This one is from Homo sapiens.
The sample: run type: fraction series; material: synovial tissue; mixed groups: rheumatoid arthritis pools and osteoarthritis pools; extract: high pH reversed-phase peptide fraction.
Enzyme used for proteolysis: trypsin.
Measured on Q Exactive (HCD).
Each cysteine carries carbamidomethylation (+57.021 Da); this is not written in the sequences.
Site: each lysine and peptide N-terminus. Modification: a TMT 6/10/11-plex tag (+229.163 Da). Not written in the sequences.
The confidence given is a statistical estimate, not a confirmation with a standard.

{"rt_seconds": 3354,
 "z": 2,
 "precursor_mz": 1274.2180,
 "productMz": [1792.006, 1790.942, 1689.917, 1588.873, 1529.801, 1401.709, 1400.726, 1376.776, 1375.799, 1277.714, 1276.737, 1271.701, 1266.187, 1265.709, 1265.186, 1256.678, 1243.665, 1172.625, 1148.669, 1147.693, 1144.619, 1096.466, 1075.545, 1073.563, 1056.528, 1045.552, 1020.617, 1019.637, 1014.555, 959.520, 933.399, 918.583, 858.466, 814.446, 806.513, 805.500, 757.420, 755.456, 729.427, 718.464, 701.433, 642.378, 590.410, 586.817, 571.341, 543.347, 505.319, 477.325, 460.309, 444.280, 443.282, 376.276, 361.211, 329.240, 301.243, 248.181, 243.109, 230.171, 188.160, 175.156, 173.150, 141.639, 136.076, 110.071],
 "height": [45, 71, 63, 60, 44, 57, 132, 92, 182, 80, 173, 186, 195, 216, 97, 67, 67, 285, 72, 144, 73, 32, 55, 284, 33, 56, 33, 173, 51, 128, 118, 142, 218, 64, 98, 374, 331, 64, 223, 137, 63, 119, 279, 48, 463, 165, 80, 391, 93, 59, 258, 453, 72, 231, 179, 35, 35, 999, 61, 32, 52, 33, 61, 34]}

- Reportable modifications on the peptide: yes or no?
  No reportable modification.

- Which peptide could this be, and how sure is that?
  VNQWTTNVVEQTLSQLTK
P(correct): 99%
Runners-up: none found

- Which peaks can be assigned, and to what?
  230.17 [tag ion], 243.11 [internal NQ], 301.24 [a1+], 329.24 [b1+], 376.28 [y1+], 443.28 [b2+], 477.33 [y2+], 543.35 [a3+], 571.34 [b3+], 590.41 [y3+], 701.43 [y4-NH3+], 718.46 [y4+], 729.43 [y11-NH3++], 757.42 [b4+], 805.50 [y5+], 858.47 [b5+], 918.58 [y6+], 959.52 [b6+], 1019.64 [y7+], 1056.53 [b7-NH3+], 1073.56 [b7+], 1147.69 [y8+], 1172.63 [b8+], 1265.71 [parent-NH3++], 1271.70 [b9+], 1276.74 [y9+], 1375.80 [y10+], 1400.73 [b10+]

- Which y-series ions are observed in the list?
  y1, y2, y3, y4, y5, y6, y7, y8, y9 and y10.

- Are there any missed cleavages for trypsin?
  Missed cleavages: none.

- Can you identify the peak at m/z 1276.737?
  mz=1276.737; ion=y9+; description=the last 9 residues (EQTLSQLTK), charge 1+